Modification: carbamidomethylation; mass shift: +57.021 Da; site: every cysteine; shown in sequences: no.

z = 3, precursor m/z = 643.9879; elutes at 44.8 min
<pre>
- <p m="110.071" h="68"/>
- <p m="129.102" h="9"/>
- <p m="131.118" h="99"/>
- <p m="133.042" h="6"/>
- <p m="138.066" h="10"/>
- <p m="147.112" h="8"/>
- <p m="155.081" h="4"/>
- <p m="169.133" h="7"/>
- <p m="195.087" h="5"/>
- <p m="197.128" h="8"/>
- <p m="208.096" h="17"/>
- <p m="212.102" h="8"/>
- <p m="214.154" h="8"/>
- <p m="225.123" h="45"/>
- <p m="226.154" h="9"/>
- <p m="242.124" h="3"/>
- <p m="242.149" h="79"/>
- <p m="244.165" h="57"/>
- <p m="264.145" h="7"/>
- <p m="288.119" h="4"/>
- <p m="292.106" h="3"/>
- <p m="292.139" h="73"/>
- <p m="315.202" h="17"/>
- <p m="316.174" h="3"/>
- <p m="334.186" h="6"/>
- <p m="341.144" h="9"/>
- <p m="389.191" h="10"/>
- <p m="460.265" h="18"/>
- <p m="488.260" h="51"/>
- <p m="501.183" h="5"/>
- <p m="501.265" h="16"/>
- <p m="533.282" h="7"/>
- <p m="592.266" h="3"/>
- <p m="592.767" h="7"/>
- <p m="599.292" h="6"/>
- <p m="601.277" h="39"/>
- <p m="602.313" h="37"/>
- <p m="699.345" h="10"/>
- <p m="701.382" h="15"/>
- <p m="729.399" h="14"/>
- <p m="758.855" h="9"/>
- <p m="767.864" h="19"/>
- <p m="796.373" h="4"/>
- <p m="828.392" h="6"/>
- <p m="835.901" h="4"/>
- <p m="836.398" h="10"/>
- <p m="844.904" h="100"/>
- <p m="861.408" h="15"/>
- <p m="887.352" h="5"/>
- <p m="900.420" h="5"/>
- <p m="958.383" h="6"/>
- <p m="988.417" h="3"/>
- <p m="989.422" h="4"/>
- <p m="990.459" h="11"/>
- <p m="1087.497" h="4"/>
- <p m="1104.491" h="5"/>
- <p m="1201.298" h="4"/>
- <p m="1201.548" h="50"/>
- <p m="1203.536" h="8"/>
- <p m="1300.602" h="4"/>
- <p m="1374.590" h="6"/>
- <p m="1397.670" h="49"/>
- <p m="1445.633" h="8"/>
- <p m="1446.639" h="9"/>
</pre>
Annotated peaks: 844.904 (y16^2+), 242.149 (b2), 292.139 (internal PGH), 110.071 (Imm-H), 244.165 (y2), 488.260 (internal PGHPV), 1201.548 (y11), 1397.670 (y13), 225.123 (b2-NH3), 601.277 (y11^2+), 602.313 (y6), 767.864 (y14^2+), 315.202 (y3), 501.265 (y5), 701.382 (y7), 861.408 (y8), 729.399 (b7), 990.459 (y9), 389.191 (internal PGHP), 836.398 (y16-NH3^2+), 699.345 (y13^2+), 129.102 (y1-H2O), 341.144 (internal PNE), 226.154 (y2-H2O), 758.855 (y14-H2O^2+), 197.128 (internal PV), 147.112 (y1), 212.102 (internal PN), 214.154 (a2), 592.767 (y11-NH3^2+), 533.282 (b5), 169.133 (internal PV-CO), 334.186 (internal HPV), 133.042 (Imm-C(cam)), 900.420 (y17-NH3^2+), 1104.491 (y10), 195.087 (internal GH), 796.373 (y15^2+), 835.901 (y16-H2O^2+), 288.119 (internal TGE), 155.081 (internal PG), 592.266 (y11-H2O^2+)
Proposed peptides:
#1 LQPGHPVPNECVTGEAPK (0.99)
Mods: only the fixed ones
Theoretical neutral mass: 1928.9414 Da
Mass error: +0.2 ppm
Intensity explained: 80%
Backbone bonds with an ion: 14 of 17
Observed mass: 1928.942 Da

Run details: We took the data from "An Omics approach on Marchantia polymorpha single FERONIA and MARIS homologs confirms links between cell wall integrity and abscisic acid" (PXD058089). The sample was taken from Marchantia polymorpha. Recorded for this sample: run type: fraction series; material: thallus with rhizoids; pooled conditions: Tak-1, Tak-2, Mpfer-1, Mpmri-1; extract: strong cation exchange fractionation; fraction: SCX fraction 7. The sample was digested using trypsin. How were the spectra acquired? On Q Exactive Plus, using HCD.